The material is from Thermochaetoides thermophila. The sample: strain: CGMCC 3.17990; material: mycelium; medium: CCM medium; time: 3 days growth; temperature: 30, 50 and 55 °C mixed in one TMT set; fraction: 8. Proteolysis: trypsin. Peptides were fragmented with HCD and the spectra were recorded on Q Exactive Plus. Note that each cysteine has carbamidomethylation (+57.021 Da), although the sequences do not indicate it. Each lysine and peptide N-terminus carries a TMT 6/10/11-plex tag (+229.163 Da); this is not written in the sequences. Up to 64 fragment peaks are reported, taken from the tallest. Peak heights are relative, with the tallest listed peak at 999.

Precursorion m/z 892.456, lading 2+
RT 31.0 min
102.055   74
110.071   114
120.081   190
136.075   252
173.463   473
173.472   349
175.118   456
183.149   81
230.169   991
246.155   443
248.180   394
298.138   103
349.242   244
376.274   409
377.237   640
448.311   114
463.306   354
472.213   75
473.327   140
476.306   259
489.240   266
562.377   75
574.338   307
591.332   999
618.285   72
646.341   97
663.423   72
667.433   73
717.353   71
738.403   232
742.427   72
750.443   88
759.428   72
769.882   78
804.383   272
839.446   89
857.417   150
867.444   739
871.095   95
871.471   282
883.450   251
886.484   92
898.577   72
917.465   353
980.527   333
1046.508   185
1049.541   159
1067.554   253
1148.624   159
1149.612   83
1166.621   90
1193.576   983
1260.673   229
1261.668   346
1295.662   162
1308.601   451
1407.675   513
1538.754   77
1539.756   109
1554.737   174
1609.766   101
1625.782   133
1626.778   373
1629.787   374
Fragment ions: 175.118 y1 +R | 246.155 y2 +A | 489.240 y4 +NE | 618.285 y5 +E | 717.353 y6 +V | 804.383 y7 +S | 917.465 y8 +I | 1046.508 y9 +E | 1193.576 y10 +F | 1308.601 y11 +D | 1407.675 y12 +V | 377.237 b1 +F | 476.306 b2 +V | 591.332 b3 +D | 738.403 b4 +F | 867.444 b5 +E | 980.527 b6 +I | 1067.554 b7 +S | 1166.621 b8 +V | 1295.662 b9 +E | 1538.754 b11 +NE | 472.213 y4-NH3 | 1049.541 b7-H2O | 1148.624 b8-H2O | 349.242 a1 | 448.311 a2 | 839.446 a5 | 883.450 parent-H2O 2+ | 102.055 immonium E | 120.081 immonium F | 230.169 tag ion | 1539.756 b11 iso1
Candidate: FVDFEISVENEAR
Confidence: 99%
Modified residues: only the fixed ones; Calculated mass: 1782.8991 Da; Share of listed intensity explained: 63%; Backbone bonds with an ion: 11 of 12; Source protein: GOLD domain-containing protein (CTHT_0061170, G0SF86); Residues: 108-120; Precursor neutral mass: 1782.897 Da; Order taken from the database: N10-E11